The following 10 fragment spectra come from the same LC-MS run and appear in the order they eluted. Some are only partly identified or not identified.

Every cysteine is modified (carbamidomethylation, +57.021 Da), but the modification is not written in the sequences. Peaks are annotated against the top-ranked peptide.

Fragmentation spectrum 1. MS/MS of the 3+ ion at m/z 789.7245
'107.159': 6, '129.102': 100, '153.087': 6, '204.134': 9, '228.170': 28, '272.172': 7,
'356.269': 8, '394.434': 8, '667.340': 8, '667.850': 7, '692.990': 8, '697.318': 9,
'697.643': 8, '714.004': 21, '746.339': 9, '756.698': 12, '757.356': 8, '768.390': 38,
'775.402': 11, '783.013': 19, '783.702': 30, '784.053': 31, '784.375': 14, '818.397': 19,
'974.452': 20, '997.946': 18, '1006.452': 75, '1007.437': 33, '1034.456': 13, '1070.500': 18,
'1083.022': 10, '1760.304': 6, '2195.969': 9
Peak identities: y2 +GK (204.13); y9 (818.40); y20^2 (1006.45); y21^2 +K (1070.50); y21^3 (714.00); y22^3 +K (756.70); b2 +VK (228.17); y1-18 (129.10); y20-64^2 (974.45); y20-17^2 (997.95); prec-64^3 (768.39); prec-17^3 (784.05)
Top hit: VKKPFKNTM[Oxidation]GGESEGGGGKEEGK
Match probability: 60%

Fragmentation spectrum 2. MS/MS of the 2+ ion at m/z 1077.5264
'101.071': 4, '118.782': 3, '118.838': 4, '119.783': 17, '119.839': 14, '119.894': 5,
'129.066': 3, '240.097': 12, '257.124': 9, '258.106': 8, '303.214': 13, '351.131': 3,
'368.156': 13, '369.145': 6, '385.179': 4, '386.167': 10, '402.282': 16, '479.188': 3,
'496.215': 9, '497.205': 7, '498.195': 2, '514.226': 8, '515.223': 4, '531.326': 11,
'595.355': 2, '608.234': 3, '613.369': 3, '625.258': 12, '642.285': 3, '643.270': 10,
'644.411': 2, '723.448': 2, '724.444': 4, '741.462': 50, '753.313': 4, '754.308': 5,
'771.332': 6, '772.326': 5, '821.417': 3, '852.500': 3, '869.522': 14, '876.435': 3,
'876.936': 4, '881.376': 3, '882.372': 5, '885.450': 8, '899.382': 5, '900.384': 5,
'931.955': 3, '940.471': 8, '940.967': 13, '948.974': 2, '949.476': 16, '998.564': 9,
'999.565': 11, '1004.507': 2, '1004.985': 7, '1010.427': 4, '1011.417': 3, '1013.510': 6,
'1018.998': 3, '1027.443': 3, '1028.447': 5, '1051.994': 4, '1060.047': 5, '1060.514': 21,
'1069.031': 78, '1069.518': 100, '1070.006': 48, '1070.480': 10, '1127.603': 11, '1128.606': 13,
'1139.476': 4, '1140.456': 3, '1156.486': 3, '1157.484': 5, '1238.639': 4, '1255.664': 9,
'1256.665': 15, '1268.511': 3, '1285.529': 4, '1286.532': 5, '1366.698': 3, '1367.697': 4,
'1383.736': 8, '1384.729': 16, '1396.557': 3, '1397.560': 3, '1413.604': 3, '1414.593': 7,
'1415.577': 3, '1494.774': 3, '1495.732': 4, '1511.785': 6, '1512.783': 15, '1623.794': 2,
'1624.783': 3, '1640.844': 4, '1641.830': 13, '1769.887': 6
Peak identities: y2 +RK (303.21); y3 +V (402.28); y4 +E (531.33); y5 +L (644.41); y6 +P (741.46); y7 +Q (869.52); y8 +E (998.56); y9 +E (1127.60); y10 +Q (1255.66); y11 +Q (1383.74); y12 +Q (1511.79); y15^2 +QQE (948.97); b2 +EQ (258.11); b3 +Q (386.17); b4 +Q (514.23); b5 +E (643.27); b6 +Q (771.33); b7 +Q (899.38); b8 +Q (1027.44); b9 +E (1156.49); b10 +E (1285.53); y6-18 (723.45); y7-17 (852.50); y10-17 (1238.64); y11-17 (1366.70); y13-17 (1623.79); y14-17^2 (876.44); y15-17^2 (940.47); b2-18 (240.10); b3-18 (368.16); b3-17 (369.15); b4-18 (496.22); b5-18 (625.26); b6-18 (753.31); b6-17 (754.31); b7-18 (881.38); b8-17 (1010.43); b10-17 (1268.51); b11-17 (1396.56); internal-QQ (257.12); internal-PLEVR (595.36); imm. Q (101.07); y14-17^2 isotope (876.94); b7 isotope (900.38); y15-17^2 isotope (940.97); y8 isotope (999.57); y9 isotope (1128.61); b10 isotope (1286.53); y11-17 isotope (1367.70); b11-17 isotope (1397.56)
Top hit: EQQQEQQQEEQPLEVRK
Match probability: 95%
PTMs: none | Calculated monoisotopic mass: 2153.0349 Da | Precursor error: +1.6 ppm | Intensity explained: 42% | Order not fixed by the main ion series: E1-Q2, R16-K17

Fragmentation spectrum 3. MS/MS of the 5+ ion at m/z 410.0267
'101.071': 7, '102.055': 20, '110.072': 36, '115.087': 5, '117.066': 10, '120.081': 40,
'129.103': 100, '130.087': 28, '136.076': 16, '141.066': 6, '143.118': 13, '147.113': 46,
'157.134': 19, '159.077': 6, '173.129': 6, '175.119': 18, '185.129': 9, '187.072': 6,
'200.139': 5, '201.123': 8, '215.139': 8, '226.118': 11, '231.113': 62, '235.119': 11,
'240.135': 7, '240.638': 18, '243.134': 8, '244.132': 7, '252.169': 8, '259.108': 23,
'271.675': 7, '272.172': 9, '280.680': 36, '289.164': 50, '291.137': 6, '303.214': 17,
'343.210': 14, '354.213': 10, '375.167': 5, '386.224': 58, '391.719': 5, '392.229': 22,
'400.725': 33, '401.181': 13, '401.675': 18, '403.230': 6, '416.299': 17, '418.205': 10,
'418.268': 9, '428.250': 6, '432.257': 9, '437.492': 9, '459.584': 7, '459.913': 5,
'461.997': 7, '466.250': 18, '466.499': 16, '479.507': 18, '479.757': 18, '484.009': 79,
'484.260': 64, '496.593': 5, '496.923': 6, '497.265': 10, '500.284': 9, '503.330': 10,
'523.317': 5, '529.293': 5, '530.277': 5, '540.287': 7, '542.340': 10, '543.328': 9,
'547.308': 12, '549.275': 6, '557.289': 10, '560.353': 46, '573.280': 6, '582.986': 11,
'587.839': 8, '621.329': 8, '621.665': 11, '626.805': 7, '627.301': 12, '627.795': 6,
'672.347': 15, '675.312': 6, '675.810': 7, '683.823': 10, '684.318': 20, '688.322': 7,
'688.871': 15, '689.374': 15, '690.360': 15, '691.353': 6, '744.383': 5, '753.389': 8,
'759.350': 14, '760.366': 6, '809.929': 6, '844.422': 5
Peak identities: y1 +K (147.11); y4 +TAV (418.27); y5 +E (547.31); y9^2 (523.32); y10^2 +E (587.84); y10^3 (392.23); y12^2 +SD (688.87); y12^3 (459.58); y13^2 +E (753.39); y14^2 +L (809.93); y14^3 (540.29); y15^3 +K (582.99); y16^3 +D (621.33); b2 +LA (185.13); b4 +DK (428.25); y1-18 (129.10); y1-17 (130.09); y4-17^2 (201.12); y5-18 (529.29); y5-17 (530.28); y13-18^2 (744.38); a2 (157.13); imm. E (102.06); y16^3 isotope (621.67); y12^2 isotope (689.37)
Top hit: LADKLESDEKEKIETAVK
Match probability: 99%
PTMs: none | Calculated monoisotopic mass: 2045.0892 Da | Precursor error: +3.9 ppm | Intensity explained: 25% | Order not fixed by the main ion series: L1-A2, S7-D8, K10-I13, T15-V17

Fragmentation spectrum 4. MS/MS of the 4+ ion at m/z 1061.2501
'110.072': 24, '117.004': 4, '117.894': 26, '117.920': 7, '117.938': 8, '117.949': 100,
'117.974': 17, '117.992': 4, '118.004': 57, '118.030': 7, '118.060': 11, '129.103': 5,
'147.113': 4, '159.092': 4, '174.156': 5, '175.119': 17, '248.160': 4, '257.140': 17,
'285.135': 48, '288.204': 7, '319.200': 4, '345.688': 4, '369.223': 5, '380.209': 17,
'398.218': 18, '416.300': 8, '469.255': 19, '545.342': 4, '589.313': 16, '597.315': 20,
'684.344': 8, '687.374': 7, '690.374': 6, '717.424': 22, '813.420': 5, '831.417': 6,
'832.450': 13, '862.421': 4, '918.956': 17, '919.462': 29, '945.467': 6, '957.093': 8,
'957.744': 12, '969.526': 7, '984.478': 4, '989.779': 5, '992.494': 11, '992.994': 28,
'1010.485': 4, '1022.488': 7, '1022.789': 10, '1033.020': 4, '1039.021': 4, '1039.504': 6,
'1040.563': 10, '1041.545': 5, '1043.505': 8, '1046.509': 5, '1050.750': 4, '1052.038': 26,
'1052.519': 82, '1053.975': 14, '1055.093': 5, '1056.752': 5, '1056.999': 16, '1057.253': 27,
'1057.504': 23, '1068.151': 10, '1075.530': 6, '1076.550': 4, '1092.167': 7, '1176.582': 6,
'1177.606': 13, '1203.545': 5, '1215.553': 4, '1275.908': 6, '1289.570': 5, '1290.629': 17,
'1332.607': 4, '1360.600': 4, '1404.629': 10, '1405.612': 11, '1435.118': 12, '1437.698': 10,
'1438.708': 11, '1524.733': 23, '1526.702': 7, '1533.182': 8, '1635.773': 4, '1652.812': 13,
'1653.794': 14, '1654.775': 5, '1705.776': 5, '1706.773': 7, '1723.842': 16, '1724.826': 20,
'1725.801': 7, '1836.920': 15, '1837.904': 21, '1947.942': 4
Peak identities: y1 +K (147.11); y2 +T (248.16); y3 +A (319.20); y9 (969.53); y10 +A (1040.56); y11 +H (1177.61); y11^2 (589.31); y13^2 +PV (687.37); y17 (1836.92); y17^2 (918.96); b20^2 (1203.55); b24^2 (1435.12); b24^3 (957.09); b26^2 +PV (1533.18); b27^3 +H (1068.15); y1-18 (129.10); prec-18^4 (1056.75); prec-17^4 (1057.00); imm. H (110.07); y17^2 isotope (919.46); prec-17^4 isotope (1057.25); prec-17^4 2nd isotope (1057.50)
Top hit: HYDDQGRKVDEYGNVERQTDEYGNPVHATSVTYVATK
Match probability: 60%
Likely interfering peptide: HFLAQSFNTNEDTAEKLR [z=2] - y1 (175.12); b2 (285.14); y2 (288.20); b3 (398.22); y3 (416.30); b4 (469.26); y4 (545.34); b5 (597.32); b6 (684.34); y6 (717.42); b7 (831.42); y7 (832.45); b9 (1046.51); y10 (1176.58); y11 (1290.63); y12 (1437.70); y13 (1524.73)

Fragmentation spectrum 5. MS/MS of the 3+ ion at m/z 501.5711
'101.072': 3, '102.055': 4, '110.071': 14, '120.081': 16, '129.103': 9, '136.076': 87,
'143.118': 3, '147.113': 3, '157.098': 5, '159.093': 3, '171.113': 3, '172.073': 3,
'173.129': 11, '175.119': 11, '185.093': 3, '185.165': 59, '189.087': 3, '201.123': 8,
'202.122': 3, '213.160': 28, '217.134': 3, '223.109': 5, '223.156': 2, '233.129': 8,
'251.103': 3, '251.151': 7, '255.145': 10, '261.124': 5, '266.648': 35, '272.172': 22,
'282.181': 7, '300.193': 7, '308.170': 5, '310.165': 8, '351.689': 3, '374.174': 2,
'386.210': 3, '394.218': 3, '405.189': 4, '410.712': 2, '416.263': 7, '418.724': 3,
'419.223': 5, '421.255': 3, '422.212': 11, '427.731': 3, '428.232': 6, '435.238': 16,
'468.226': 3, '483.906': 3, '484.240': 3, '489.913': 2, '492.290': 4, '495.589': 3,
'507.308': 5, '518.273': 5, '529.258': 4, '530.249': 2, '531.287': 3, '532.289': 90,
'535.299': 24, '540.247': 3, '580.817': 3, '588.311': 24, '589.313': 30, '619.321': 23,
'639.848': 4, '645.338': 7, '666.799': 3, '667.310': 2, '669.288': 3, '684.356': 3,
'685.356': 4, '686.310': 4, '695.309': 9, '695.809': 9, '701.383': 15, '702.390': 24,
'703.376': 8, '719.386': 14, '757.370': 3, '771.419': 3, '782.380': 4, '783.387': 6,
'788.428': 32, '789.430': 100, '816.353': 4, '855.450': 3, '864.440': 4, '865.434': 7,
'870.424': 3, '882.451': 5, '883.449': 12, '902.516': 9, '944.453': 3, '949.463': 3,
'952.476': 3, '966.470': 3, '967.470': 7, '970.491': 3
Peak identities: y1 +R (175.12); y4 +DSY (540.25); y5 +E (669.29); y6 +F (816.35); y7 +K (944.45); y8^2 +D (530.25); y10^2 +SW (666.80); y11^2 +G (695.31); b2 +LG (171.11); y11-18^2 (686.31); a2 (143.12); imm. E (102.06); imm. F (120.08); imm. Y (136.08); imm. W (159.09); y11^2 isotope (695.81)
Top hit: LGSWDKFEDSYR
Match probability: 90%
PTMs: none | Calculated monoisotopic mass: 1501.6838 Da | Precursor error: +5.1 ppm | Intensity explained: 16% | Order not fixed by the main ion series: S3-W4, D9-Y11
Likely interfering peptide: NGLHLPSYSPYPR [z=3] - b2 (172.07); y2 (272.17); y3 (435.24); y4 (532.29); b5 (535.30); y5 (619.32); b7 (719.39); b8 (882.45); y8 (966.47)

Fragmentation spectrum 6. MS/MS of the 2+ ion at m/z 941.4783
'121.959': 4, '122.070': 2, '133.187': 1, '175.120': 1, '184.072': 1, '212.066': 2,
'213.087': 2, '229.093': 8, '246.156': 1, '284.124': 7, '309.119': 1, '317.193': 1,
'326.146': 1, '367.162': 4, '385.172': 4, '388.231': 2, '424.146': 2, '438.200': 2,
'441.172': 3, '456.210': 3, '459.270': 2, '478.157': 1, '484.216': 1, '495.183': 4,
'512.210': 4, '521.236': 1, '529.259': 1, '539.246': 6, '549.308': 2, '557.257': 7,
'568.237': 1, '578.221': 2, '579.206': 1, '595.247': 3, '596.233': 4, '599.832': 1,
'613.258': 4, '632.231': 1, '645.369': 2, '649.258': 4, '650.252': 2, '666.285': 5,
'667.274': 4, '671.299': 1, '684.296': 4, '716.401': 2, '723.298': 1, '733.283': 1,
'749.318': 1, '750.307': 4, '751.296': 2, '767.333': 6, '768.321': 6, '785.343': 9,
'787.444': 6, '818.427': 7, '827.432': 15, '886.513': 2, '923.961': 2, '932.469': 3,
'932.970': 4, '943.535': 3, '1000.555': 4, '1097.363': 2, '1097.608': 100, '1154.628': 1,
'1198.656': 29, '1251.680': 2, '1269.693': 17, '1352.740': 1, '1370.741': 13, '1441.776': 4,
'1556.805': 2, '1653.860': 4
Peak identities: y1 +R (175.12); y2 +A (246.16); y3 +A (317.19); y4 +A (388.23); y5 +A (459.27); y7 +SV (645.37); y8 +A (716.40); y9 +A (787.44); y10 +V (886.51); y11 +G (943.54); y12 +G (1000.56); y13 +P (1097.61); y13^2 (549.31); y14 +T (1198.66); y14^2 (599.83); y15 +A (1269.69); y16 +T (1370.74); y17 +A (1441.78); y18 +D (1556.81); y19 +P (1653.86); y19^2 (827.43); b2 +NN (229.09); b3 +P (326.15); b4 +D (441.17); b5 +A (512.21); b6 +T (613.26); b7 +A (684.30); b8 +T (785.34); y15-18 (1251.68); y16-18 (1352.74); y19-18^2 (818.43); b2-17 (212.07); b3-17 (309.12); b4-17 (424.15); b5-17 (495.18); b6-18 (595.25); b6-17 (596.23); b7-18 (666.29); b7-17 (667.27); b8-18 (767.33); b8-17 (768.32); a5 (484.22); prec-18^2 (932.47); prec-17^2 (932.97); internal-PD (213.09); internal-PDA (284.12); internal-PDAT (385.17); internal-PDATA (456.21); internal-PDATAT (557.26)
Top hit: NNPDATATPGGVAASVAAAAR
Match probability: 99%
PTMs: none | Calculated monoisotopic mass: 1880.9341 Da | Precursor error: +4.2 ppm | Intensity explained: 86% | Order not fixed by the main ion series: S15-V16

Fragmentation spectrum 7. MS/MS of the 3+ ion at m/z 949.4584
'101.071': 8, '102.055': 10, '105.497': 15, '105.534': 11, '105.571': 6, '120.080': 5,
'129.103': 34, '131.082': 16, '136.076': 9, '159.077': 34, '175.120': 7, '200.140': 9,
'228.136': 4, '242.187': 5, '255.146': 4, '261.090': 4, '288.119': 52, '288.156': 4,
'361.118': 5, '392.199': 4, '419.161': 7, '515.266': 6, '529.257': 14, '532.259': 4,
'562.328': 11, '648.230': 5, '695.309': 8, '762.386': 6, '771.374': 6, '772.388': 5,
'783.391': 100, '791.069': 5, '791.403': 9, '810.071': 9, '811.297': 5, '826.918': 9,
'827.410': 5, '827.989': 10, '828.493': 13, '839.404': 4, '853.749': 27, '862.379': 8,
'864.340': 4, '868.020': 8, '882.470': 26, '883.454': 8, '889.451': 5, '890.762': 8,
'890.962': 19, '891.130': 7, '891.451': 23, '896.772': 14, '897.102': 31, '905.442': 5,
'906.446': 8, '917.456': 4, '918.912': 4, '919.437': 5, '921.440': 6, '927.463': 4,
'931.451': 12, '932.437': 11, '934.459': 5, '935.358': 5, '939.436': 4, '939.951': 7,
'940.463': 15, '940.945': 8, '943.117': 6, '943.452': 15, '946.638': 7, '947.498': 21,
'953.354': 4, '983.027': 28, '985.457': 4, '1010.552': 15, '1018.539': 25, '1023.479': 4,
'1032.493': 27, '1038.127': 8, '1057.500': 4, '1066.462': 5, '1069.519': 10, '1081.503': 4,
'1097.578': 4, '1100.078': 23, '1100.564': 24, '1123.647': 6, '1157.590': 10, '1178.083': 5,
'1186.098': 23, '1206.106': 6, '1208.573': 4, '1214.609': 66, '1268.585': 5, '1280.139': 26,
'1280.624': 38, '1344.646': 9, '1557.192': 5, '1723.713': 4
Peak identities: y1 +R (175.12); y7 (783.39); y7^2 (392.20); y8 +V (882.47); y9 +K (1010.55); y10 +L (1123.65); y10^2 (562.33); y14^2 (762.39); y15^2 +E (826.92); y16^2 +K (890.96); y17^2 +I (947.50); y18^2 +A (983.03); y19^2 +A (1018.54); y20^2 +Y (1100.08); y21^2 +D (1157.59); y22^2 +G (1186.10); y23^2 +G (1214.61); y24^2 +M (1280.14); y25^2 +E (1344.65); y25^3 (896.77); b2 +SA (159.08); b3 +E (288.12); b4 +M (419.16); b7 +GGD (648.23); b8 +Y (811.30); b10 +AA (953.35); b11 +I (1066.46); b17 (1723.71); b17^2 (862.38); b18^2 +L (918.91); b20^2 +KV (1032.49); y2-17 (255.15); y23-17^2 (1206.11); b10-18 (935.36); b20-18^2 (1023.48); a2 (131.08); prec-18^3 (943.45); internal-IK (242.19); internal-EM (261.09); internal-MGGD (361.12); imm. E (102.06); imm. Y (136.08); y25^3 isotope (897.10)
Top hit: SAEMGGDYAAIKEGNNDLKVPGWNGPR
Match probability: 99%
PTMs: none | Calculated monoisotopic mass: 2845.3453 Da | Precursor error: +2.8 ppm | Intensity explained: 59% | Order not fixed by the main ion series: S1-A2, G14-D17, P21-P26

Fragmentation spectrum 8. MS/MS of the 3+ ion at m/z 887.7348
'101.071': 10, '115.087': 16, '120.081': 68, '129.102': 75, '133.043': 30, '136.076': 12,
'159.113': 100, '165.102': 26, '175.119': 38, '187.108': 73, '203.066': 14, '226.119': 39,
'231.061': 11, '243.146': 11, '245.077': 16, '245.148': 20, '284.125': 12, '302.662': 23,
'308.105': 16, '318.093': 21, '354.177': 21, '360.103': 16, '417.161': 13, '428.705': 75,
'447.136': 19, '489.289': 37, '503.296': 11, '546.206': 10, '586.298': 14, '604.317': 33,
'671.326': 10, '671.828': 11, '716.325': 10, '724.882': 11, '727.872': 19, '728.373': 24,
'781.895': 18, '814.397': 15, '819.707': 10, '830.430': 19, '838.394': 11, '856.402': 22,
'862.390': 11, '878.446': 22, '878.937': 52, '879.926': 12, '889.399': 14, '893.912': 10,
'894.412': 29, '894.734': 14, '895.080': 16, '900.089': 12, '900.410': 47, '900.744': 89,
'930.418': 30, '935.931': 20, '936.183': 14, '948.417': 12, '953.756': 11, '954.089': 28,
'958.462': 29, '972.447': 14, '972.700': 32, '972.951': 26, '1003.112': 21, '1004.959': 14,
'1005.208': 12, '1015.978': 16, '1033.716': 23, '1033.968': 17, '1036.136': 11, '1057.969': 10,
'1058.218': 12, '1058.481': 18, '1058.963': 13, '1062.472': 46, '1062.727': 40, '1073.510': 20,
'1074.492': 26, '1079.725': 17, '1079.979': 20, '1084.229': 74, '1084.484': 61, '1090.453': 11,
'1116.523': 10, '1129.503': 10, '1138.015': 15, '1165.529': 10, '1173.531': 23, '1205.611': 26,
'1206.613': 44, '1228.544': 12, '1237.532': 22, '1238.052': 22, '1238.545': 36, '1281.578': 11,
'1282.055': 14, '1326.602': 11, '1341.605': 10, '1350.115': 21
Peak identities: y8 (930.42); y9 +C (1090.45); y10 +F (1237.53); y17^2 (1058.48); y20^2 +DDE (1238.05); y21^2 +S (1281.58); b2 +VS (187.11); b4 +DD (417.16); b5 +E (546.21); y1-18 (129.10); y12-18^2 (716.33); y14-17^2 (862.39); b3-18 (284.13); b17-18^2 (1033.97); a2 (159.11); imm. Q (101.07); imm. F (120.08); imm. C(cam) (133.04); imm. Y (136.08); y20^2 isotope (1238.55)
Top hit: VSDDEFNNYKLVFCPQQAEDDK
Match probability: 90%
PTMs: only the fixed ones | Calculated monoisotopic mass: 2660.1701 Da | Precursor error: +4.7 ppm | Intensity explained: 25% | Order not fixed by the main ion series: F6-V12, P15-K22

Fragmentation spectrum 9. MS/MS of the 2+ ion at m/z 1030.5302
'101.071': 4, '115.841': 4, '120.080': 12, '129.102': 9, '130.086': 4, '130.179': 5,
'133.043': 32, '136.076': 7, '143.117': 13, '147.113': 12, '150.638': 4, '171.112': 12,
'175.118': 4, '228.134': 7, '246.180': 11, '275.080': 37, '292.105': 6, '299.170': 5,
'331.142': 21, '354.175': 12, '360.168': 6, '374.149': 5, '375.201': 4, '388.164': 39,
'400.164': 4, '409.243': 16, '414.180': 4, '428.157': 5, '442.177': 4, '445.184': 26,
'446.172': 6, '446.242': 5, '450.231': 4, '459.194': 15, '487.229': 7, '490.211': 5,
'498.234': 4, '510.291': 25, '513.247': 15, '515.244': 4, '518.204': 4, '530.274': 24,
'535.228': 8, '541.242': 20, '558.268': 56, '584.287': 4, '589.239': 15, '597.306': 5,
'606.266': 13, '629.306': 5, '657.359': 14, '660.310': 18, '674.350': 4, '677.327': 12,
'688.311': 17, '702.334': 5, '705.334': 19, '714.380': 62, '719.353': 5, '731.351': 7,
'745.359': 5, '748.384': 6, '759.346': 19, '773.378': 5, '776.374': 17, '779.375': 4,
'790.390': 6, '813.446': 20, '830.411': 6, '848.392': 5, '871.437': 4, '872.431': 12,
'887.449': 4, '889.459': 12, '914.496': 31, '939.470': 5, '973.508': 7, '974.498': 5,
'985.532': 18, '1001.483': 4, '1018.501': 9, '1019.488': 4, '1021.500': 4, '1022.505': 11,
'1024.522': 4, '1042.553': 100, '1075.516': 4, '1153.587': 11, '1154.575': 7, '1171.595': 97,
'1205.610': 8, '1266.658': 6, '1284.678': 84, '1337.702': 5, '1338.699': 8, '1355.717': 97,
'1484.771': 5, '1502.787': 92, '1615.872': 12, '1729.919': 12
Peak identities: y1 +K (147.11); y2 +V (246.18); y3 +Y (409.24); y4 +T (510.29); y5 +F (657.36); y6 +G (714.38); y7 +V (813.45); y8 +T (914.50); y9 +A (985.53); y10 +G (1042.55); y11 +E (1171.60); y12 +L (1284.68); y13 +A (1355.72); y14 +F (1502.79); y15 +L (1615.87); y16 +N (1729.92); b2 +AV (171.11); b3 +C (331.14); b4 +N (445.18); b5 +L (558.27); b6 +F (705.33); b7 +A (776.37); b8 +L (889.46); b9 +E (1018.50); b10 +G (1075.52); y1-18 (129.10); y1-17 (130.09); y11-18 (1153.59); y11-17 (1154.58); y12-18 (1266.66); y13-18 (1337.70); y13-17 (1338.70); y14-18 (1484.77); b4-17 (428.16); b5-17 (541.24); b6-17 (688.31); b7-17 (759.35); b8-17 (872.43); a2 (143.12); a5 (530.27); a7 (748.38); internal-NL (228.13); internal-CN (275.08); internal-VCN (374.15); internal-NLF (375.20); internal-CNL (388.16); internal-NLFA (446.24); internal-VCNL (487.23); internal-CNLF (535.23); imm. F (120.08); imm. C(cam) (133.04); imm. Y (136.08)
Top hit: AVCNLFALEGATVGFTYVK
Match probability: 99%
PTMs: only the fixed ones | Calculated monoisotopic mass: 2059.0448 Da | Precursor error: +0.5 ppm | Intensity explained: 80% | Order not fixed by the main ion series: A1-V2

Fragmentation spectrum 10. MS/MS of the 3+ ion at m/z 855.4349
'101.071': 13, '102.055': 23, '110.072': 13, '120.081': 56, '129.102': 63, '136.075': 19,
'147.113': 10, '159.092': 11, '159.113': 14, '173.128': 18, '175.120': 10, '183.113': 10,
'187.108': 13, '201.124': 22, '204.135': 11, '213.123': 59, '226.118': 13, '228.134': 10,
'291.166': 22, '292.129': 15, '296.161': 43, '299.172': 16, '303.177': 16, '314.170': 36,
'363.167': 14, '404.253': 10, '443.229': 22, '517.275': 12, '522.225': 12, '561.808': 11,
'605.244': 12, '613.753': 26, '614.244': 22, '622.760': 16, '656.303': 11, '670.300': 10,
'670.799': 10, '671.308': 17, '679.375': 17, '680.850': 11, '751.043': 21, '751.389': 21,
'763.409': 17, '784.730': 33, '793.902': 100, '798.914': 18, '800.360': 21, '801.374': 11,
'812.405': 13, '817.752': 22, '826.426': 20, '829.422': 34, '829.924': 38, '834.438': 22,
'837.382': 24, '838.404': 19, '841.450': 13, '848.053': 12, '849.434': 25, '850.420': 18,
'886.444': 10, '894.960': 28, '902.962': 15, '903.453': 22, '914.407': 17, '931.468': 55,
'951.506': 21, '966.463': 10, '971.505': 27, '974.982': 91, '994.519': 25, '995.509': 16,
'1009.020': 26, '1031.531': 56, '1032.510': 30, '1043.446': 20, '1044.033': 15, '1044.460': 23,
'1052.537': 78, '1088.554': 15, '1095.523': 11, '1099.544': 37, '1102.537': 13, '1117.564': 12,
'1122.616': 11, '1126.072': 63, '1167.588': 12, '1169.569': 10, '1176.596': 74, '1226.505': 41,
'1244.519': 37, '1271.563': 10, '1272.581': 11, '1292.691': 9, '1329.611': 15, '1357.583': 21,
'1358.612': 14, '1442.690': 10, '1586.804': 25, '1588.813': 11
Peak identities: y1 +K (147.11); y2 +G (204.14); y3 +S (291.17); y4 +L (404.25); y6 +QF (679.38); y9 +SLD (994.52); y10 +K (1122.62); y10^2 (561.81); y15^2 (826.43); y16^2 +H (894.96); y17^2 +L (951.51); y18^2 +D (1009.02); y19^2 +S (1052.54); y20^2 +F (1126.07); y21^2 +T (1176.60); y21^3 (784.73); y22^3 +V (817.75); b2 +[Acetyl]-AV (213.12); b3 +T (314.17); b11 (1272.58); b12 +G (1329.61); b13 +I (1442.69); b15^2 +KS (829.42); y1-18 (129.10); y2-17 (187.11); y16-17^2 (886.44); y19-17^2 (1044.03); y20-17^2 (1117.56); y21-18^2 (1167.59); b3-18 (296.16); b4-18 (443.23); b12-18^2 (656.30); prec-18^3 (849.43); imm. Q (101.07); imm. E (102.06); imm. H (110.07); imm. F (120.08); b15^2 isotope (829.92)
Top hit: [Acetyl]-AVTFSDLHTEEGIKSLDQFLSGK
Match probability: 99%
PTMs: acetylation on the N-terminus | Calculated monoisotopic mass: 2563.2806 Da | Precursor error: +0.9 ppm | Intensity explained: 44% | Order not fixed by the main ion series: T9-E11, L16-D17, Q18-F19

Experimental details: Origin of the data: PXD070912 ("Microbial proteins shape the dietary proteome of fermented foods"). Sample details: material: tempeh; extract: SDS lysate, S-Trap tryptic peptides. Protein digestion was performed with trypsin. These are HCD spectra acquired on Orbitrap Exploris 480.